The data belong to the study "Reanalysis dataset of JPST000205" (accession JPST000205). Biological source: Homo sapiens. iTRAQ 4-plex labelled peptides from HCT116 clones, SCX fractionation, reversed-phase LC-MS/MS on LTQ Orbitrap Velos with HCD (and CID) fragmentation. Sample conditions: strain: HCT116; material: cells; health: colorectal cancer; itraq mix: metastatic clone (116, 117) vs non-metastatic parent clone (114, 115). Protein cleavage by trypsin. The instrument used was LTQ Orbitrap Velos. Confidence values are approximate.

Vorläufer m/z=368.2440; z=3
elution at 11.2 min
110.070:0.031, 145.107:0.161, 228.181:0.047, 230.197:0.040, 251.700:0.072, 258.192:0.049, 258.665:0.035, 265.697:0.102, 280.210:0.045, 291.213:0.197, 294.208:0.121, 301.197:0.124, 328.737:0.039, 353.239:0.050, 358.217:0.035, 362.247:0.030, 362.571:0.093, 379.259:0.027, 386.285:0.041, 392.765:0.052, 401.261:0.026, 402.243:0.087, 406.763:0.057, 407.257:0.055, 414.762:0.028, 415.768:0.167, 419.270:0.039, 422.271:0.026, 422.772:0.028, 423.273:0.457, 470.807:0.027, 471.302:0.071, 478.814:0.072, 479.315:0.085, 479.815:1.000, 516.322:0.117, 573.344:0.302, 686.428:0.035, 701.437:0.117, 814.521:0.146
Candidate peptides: {"(itraq4)-K(itraq4)IGELVR": "65%", "(itraq4)-LGK(itraq4)EIVR": "10%"}
Another sequence also explains some of the peaks.
Measured neutral mass: 1101.710 Da
Peak identities under the best match: y4++ at 258.67, precursor-H2O+++ at 362.25, precursor-NH3+++ at 362.57, b5-NH3++ at 406.76, y4+ at 516.32, y5+ at 573.34, y6+ at 686.43